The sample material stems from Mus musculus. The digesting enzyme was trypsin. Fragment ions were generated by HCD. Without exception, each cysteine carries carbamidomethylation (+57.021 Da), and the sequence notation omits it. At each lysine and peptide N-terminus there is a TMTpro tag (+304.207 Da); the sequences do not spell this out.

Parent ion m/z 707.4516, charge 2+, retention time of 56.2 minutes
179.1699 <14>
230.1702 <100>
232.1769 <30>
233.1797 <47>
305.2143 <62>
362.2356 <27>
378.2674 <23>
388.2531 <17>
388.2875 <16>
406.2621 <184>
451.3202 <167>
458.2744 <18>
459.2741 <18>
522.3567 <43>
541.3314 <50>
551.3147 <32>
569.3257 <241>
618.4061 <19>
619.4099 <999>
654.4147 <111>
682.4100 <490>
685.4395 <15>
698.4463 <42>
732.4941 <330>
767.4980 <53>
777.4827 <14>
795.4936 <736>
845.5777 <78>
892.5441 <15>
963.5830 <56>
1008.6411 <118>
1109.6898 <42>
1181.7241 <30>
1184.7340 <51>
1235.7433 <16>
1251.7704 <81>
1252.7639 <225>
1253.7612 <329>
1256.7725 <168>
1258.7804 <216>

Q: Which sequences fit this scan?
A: TYILPAK (prob. 99%)

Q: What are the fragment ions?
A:
305.2143: cleaved tag
378.2674: a1
406.2621: b1
451.3202: y1
522.3567: y2
541.3314: a2
551.3147: b2-H2O
569.3257: b2
619.4099: y3
654.4147: a3
682.4100: b3
698.4463: prec-H2O++
732.4941: y4
767.4980: a4
777.4827: b4-H2O
795.4936: b4
845.5777: y5
892.5441: b5
963.5830: b6
1008.6411: y6